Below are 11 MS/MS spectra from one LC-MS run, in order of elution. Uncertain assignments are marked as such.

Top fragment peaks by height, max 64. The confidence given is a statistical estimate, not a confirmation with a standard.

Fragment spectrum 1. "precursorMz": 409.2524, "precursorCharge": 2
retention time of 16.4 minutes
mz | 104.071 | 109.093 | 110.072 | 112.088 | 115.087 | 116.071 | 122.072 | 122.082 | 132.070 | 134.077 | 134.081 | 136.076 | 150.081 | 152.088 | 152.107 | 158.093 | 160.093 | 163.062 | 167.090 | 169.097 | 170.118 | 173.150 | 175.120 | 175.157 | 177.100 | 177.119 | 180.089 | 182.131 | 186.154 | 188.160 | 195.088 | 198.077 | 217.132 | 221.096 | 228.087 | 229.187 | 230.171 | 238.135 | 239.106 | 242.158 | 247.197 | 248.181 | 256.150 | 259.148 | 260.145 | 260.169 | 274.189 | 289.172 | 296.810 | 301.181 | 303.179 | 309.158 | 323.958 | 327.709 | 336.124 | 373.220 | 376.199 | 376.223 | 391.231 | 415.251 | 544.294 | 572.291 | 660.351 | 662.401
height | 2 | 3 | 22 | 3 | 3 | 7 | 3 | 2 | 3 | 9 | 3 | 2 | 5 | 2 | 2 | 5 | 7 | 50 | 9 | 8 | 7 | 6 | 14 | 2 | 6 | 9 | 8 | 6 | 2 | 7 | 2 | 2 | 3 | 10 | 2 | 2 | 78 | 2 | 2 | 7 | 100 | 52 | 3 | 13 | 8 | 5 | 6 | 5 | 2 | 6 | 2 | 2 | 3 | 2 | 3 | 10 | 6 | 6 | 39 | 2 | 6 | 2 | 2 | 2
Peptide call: unassigned
Neutral mass: 816.490 Da

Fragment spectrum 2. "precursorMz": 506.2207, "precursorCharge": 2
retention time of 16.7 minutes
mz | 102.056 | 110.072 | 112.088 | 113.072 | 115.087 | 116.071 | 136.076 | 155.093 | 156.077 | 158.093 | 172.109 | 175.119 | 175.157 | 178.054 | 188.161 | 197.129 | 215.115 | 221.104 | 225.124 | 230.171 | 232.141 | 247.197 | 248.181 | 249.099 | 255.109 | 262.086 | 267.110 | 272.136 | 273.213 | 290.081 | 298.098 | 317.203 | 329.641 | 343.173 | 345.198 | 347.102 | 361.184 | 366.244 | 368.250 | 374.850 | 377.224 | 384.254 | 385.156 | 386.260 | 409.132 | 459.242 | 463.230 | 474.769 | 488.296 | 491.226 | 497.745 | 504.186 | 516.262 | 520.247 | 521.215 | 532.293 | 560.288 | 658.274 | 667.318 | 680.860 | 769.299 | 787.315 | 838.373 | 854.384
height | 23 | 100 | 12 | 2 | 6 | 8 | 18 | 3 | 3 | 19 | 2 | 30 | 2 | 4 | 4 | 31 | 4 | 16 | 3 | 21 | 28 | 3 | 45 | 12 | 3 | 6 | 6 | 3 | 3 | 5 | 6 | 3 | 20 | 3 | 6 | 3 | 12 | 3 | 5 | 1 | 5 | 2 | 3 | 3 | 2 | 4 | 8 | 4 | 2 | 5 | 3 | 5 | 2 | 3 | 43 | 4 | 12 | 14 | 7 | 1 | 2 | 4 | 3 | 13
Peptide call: unknown
Neutral mass: 1010.427 Da

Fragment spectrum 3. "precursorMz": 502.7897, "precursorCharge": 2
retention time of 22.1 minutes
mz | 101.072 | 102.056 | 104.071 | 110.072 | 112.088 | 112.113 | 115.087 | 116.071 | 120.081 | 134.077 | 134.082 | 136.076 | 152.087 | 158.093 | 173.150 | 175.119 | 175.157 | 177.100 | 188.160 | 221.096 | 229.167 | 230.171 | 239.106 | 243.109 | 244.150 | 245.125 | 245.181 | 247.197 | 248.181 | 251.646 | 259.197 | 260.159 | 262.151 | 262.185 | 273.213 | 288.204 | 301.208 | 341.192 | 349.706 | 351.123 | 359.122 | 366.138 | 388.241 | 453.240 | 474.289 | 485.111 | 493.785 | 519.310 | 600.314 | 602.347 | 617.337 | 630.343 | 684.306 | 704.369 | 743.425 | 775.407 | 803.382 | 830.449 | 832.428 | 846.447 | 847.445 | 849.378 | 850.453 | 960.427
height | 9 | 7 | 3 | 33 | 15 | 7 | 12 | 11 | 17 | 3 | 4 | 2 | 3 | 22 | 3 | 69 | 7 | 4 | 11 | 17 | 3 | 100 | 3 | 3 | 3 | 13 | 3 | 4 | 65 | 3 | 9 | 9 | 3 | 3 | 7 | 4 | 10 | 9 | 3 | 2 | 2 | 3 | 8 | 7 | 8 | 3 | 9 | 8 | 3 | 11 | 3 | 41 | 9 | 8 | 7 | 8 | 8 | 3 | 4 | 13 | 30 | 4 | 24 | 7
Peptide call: [+229.1629]-ASNQISR
Certainty: low, 40%
Close rivals: another sequence or form (low, 60%)
Neutral mass: 1003.565 Da
Peaks accounted for: y1 175.119, y2 262.151, y5 617.337, y6 704.369, b1 301.208, b2 388.241, b4 630.343, b5 743.425, b6 830.449, y1-NH3 158.093, y2-NH3 245.125, y5-NH3 600.314, a1 273.213, a3 474.289, a4 602.347, prec-H2O++ 493.785, imm. Q 101.072, imm. R-NH3 112.088, tag ion 230.171

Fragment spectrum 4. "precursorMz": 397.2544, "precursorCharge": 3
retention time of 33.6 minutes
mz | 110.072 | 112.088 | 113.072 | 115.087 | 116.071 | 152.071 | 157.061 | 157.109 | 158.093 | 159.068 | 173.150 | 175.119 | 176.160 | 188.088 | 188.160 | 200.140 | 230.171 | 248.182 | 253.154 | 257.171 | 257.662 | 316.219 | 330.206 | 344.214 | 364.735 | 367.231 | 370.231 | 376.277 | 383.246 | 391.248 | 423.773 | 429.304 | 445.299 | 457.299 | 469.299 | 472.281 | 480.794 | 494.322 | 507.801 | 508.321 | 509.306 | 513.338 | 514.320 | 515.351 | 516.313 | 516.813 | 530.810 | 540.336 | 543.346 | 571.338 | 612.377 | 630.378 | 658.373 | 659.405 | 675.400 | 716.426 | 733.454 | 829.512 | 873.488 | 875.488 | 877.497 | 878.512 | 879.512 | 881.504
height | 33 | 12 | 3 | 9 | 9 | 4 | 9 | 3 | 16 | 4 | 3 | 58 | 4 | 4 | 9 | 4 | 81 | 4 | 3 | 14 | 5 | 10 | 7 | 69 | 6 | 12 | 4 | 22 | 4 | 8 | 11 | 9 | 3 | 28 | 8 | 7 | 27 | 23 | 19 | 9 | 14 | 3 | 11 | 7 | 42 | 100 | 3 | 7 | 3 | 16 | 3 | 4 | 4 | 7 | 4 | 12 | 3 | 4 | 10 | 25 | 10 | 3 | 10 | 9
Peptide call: [+229.1629]-NLGGK[+229.1629]SR
Certainty: moderate, 70%
Close rivals: another sequence or form (very low, 30%)
Neutral mass: 1188.741 Da
Peaks accounted for: y1 175.119, y5 733.454, y5++ 367.231, y6++ 423.773, b1 344.214, b2 457.299, b3 514.320, b4 571.338, b6++ 508.321, y1-H2O 157.109, y1-NH3 158.093, y4-NH3 659.405, y4-NH3++ 330.206, y5-NH3 716.426, y6-NH3 829.512, a1 316.219, a2 429.304, a4 543.346, prec-H2O+++ 391.248, imm. R-NH3 112.088, tag ion 230.171

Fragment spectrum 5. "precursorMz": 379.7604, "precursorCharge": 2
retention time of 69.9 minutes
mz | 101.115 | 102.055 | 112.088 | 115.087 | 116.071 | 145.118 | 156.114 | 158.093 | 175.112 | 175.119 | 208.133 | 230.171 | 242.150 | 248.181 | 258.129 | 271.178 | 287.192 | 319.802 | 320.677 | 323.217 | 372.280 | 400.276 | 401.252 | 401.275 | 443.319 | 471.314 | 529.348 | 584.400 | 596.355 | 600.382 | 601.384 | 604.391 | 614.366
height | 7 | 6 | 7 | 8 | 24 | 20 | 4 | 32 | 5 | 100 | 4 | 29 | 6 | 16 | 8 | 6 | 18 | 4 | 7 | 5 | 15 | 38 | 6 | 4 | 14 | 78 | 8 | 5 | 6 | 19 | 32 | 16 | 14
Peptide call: unidentified
Neutral mass: 757.506 Da

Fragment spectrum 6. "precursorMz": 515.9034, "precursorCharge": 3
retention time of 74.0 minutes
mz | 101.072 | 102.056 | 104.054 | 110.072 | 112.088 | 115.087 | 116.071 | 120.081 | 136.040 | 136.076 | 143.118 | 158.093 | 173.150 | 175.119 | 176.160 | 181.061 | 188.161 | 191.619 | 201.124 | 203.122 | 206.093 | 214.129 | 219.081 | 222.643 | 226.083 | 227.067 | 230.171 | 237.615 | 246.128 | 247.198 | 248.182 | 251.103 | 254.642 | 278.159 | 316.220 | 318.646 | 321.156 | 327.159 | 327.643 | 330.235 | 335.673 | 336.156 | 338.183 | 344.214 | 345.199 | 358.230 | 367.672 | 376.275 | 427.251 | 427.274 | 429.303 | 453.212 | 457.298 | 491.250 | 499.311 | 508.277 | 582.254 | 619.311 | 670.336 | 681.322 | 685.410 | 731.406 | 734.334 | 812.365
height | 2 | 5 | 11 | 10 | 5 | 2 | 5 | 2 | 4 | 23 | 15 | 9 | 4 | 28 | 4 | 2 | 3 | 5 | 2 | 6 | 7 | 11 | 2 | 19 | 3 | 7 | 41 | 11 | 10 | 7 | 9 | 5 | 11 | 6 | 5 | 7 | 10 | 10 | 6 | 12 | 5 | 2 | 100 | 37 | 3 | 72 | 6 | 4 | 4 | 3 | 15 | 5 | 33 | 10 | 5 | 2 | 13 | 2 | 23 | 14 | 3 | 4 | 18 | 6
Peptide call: [+229.1629]-NM[+15.9949]QDMVEDYR
Certainty: very high, 99%
Mods: a TMT 6/10/11-plex tag on the N-terminus and oxidation on M2 | Matched intensity: 51% | Protein match: Keratin, type II cytoskeletal 1 (KRT1, P04264) | Neutral mass: 1544.688 Da
Peaks accounted for: y1 175.119, y2 338.183, y3 453.212, y4 582.254, y5 681.322, y6 812.365, b1 344.214, b2 491.250, b3 619.311, b4 734.334, y1-NH3 158.093, y2-NH3 321.156, b2-CH4SO 427.251, b4-CH4SO 670.336, a1 316.220, imm. Q 101.072, imm. E 102.056, imm. M 104.054, imm. R-NH3 112.088, imm. Y 136.076, tag ion 230.171

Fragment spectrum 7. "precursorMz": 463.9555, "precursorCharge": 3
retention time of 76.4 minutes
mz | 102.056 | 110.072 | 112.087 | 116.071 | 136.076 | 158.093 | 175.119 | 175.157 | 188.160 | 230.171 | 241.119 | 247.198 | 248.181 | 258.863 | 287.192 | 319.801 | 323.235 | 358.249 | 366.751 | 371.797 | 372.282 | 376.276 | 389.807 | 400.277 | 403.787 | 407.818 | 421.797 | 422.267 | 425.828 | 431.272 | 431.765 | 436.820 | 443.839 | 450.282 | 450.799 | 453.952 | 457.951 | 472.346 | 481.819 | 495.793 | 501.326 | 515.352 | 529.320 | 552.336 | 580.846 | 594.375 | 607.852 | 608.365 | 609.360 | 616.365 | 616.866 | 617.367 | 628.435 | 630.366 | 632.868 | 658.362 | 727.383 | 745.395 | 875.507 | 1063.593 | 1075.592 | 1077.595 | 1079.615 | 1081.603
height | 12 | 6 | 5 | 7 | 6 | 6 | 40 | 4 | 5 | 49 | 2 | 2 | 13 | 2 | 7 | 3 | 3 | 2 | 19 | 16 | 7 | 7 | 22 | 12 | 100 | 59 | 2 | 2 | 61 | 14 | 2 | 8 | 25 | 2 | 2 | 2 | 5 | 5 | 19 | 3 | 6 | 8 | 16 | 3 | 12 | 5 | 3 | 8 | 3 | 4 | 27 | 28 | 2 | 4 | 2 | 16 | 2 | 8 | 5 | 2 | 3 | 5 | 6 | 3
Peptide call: [+229.1629]-GIEESLK[+229.1629]R
Certainty: high, 90%
Mods: a TMT 6/10/11-plex tag on the N-terminus and a TMT 6/10/11-plex tag on K7 | Matched intensity: 33% | Protein match: Hydroxyacyl-coenzyme A dehydrogenase, mitochondrial (Hadh, Q61425) | Neutral mass: 1388.845 Da
Peaks accounted for: y1 175.119, y3++ 323.235, y4++ 366.751, y5++ 431.272, y6++ 495.793, y7++ 552.336, b1 287.192, b2 400.277, b3 529.320, b4 658.362, b5 745.395, y1-NH3 158.093, y2-NH3 515.352, y3-NH3 628.435, y5-H2O++ 422.267, b5-H2O 727.383, a2 372.282, a3 501.326, a4 630.366, prec-H2O+++ 457.951, imm. E 102.056, imm. R-NH3 112.087, tag ion 230.171

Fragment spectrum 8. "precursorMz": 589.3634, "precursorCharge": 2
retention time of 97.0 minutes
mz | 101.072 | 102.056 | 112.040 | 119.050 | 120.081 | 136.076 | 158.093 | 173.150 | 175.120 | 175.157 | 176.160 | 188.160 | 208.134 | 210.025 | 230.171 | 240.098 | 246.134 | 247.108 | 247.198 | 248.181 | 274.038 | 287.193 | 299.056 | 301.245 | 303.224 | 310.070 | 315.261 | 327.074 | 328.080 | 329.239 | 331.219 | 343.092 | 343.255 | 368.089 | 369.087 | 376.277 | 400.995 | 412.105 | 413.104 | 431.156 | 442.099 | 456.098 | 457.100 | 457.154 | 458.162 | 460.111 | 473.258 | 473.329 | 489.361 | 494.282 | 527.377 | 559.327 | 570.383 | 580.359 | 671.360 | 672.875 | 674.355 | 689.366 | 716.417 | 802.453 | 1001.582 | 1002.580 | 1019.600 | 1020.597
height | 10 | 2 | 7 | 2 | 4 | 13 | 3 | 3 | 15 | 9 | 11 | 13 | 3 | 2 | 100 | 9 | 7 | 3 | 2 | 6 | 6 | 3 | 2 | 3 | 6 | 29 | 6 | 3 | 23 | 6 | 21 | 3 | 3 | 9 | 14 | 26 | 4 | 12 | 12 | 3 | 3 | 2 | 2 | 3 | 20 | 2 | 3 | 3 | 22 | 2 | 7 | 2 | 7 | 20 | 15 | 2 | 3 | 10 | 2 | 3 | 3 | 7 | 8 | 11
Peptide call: unidentified
Neutral mass: 1176.712 Da

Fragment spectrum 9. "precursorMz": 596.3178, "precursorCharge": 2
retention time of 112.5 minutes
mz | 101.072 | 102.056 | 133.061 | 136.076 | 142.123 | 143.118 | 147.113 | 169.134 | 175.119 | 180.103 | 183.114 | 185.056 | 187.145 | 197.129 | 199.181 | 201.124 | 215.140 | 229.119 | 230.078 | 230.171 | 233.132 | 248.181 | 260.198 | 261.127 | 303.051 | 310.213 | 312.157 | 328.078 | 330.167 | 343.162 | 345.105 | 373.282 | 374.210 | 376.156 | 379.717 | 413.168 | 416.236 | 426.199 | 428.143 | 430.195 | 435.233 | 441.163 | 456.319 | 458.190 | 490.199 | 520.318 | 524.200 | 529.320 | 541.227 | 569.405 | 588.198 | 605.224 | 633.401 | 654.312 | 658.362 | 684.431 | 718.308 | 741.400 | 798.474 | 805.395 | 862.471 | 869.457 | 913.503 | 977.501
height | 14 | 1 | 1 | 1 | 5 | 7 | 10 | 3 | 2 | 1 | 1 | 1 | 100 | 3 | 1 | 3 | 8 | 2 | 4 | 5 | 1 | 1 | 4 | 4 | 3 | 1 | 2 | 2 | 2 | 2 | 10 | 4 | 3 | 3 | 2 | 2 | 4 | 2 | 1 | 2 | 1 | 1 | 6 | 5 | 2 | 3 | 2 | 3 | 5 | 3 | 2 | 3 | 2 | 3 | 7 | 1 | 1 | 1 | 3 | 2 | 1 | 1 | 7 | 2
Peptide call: no peptide assigned
Neutral mass: 1190.621 Da

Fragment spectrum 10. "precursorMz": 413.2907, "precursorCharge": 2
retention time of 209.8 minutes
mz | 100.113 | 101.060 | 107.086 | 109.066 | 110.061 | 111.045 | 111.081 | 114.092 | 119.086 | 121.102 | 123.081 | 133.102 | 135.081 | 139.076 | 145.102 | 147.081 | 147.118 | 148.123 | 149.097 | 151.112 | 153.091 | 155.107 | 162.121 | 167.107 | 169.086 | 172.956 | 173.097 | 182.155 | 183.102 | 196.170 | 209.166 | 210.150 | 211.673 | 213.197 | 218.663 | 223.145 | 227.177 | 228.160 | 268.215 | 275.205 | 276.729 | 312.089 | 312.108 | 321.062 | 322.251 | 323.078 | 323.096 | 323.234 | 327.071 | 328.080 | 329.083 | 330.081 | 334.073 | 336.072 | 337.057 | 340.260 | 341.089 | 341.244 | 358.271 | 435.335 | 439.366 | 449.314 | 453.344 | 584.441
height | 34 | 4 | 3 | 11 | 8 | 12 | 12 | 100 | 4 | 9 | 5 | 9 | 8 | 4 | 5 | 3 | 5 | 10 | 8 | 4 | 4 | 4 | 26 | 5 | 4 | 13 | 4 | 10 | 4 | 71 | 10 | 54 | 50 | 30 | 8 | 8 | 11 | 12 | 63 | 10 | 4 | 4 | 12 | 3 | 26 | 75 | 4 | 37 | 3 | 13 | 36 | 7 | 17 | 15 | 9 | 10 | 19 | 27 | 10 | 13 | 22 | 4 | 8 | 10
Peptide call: none found
Neutral mass: 824.567 Da

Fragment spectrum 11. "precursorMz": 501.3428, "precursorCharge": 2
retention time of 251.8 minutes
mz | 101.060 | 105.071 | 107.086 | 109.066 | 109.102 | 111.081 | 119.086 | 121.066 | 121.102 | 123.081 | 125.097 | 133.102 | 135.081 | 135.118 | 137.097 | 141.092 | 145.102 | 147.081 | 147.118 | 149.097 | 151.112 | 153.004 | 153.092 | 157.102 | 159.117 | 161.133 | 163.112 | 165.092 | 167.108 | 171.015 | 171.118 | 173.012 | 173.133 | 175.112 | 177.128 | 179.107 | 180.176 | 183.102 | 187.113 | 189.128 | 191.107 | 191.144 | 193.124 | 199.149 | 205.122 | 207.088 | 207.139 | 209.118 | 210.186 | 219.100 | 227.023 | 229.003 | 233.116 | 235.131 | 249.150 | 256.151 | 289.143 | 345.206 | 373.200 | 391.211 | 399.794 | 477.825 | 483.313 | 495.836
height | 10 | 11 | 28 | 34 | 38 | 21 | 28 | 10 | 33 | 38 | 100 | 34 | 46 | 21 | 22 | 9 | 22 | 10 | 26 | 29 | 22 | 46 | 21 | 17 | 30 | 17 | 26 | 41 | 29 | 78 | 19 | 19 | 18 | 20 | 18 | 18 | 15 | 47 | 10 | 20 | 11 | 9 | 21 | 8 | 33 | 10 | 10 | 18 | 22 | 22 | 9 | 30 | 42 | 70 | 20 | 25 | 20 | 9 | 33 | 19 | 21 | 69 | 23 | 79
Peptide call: no peptide assigned
Neutral mass: 1000.671 Da

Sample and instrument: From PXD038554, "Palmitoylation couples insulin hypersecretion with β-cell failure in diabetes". The specimen is from Mus musculus. Digestion of the proteins employed trypsin. Instrument: Q Exactive HF.